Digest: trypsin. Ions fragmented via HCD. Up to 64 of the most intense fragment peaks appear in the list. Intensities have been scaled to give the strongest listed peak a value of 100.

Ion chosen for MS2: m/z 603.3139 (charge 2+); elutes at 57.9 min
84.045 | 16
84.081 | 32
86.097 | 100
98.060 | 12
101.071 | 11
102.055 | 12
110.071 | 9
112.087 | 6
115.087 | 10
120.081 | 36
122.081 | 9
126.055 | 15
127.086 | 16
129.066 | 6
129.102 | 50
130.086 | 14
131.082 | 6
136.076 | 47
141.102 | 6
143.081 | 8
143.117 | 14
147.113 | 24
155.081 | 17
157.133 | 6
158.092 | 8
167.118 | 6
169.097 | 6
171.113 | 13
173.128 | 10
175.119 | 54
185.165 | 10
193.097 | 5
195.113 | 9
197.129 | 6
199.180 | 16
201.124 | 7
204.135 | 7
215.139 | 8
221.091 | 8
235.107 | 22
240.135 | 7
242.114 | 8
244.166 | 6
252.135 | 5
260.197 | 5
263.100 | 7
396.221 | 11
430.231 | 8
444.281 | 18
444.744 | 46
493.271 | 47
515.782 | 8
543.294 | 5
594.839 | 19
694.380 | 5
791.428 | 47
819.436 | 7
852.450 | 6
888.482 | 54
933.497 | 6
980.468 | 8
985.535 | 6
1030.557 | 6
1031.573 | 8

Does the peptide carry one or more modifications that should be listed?
No reportable modification.

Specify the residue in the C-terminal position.
Lysine, written K.

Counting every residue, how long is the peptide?
Residues: 11.

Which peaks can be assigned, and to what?
86.097 [imm. L/I], 888.482 [y8], 129.102 [y1-H2O], 136.076 [imm. Y], 791.428 [y7], 493.271 [y9²⁺], 444.744 [y8²⁺], 84.081 [imm. K-NH3], 147.113 [y1], 444.281 [y4], 155.081 [int(GP)], 127.086 [int(GP-CO)], 130.086 [y1-NH3], 396.221 [y7²⁺], 173.128 [int(SL-CO)], 195.113 [int(PP)], 221.091 [b2], 201.124 [int(SL)], 167.118 [int(PP-CO)], 985.535 [y9], 193.097 [a2], 694.380 [y6], 252.135 [int(GPP)], 260.197 [y2]

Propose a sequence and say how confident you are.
{"YGPPPSYPSLK": "99%"}

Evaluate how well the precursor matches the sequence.
Computed m/z 603.3137, giving +0.4 ppm error.

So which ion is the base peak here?
The ion observed at m/z 86.097 is imm. L/I. It represents the immonium ion of leucine or isoleucine.